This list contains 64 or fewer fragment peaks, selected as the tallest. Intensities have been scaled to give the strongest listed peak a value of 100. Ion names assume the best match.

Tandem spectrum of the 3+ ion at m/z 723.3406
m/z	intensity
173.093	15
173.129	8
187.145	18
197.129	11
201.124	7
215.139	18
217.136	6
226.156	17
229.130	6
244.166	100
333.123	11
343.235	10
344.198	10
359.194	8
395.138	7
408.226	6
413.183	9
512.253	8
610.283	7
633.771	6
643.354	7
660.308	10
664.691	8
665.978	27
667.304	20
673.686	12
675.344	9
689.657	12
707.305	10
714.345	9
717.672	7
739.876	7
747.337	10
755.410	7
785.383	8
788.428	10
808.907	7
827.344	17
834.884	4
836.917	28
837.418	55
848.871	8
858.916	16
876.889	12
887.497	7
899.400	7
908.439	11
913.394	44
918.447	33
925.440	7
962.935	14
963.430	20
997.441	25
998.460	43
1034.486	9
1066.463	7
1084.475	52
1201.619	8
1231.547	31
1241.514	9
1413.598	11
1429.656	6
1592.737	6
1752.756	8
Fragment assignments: 244.166 y2, 837.418 y14^2+ isotope, 913.394 b15^2+, 998.460 y16^2+, 918.447 y15^2+, 836.917 y14^2+, 665.978 y16^3+, 963.430 b16^2+ isotope, 226.156 y2-18, 173.093 b2, 962.935 b16^2+, 689.657 y17^3+, 1413.598 b12, 333.123 b3, 343.235 y3, 707.305 b12^2+, 413.183 int. PWE, 512.253 int. PWEV, 848.871 b14^2+, 755.410 y6, 739.876 y12^2+, 395.138 int. AC[Carbamidomethyl]Y, 633.771 b11^2+
Proposed sequence: TAC[Carbamidomethyl]YGHFGRSEFPWEVPK (prob. 0.99)
Elemental formula: C100H138N26O27S | Precursor error: +2.5 ppm | Cleavages seen: 10 of 17 | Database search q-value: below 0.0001 | From protein: S-adenosylmethionine synthase isoform type-1 (Mat1a, Q91X83) | Position in protein: 375-392 | Precursor neutral mass: 2167.000 Da | Residues the ladder does not order: G5-H6, F7-E11, P13-W14, P17-K18

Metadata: The sample was prepared from Mus musculus. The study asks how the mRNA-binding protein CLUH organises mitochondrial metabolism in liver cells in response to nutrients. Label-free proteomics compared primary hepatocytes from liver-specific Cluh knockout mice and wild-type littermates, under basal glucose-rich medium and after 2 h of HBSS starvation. Recorded for this sample: material: primary hepatocytes; genotype: liver-specific Cluh knockout. The sample was digested using trypsin. The instrument was Q Exactive, and the fragmentation method was HCD.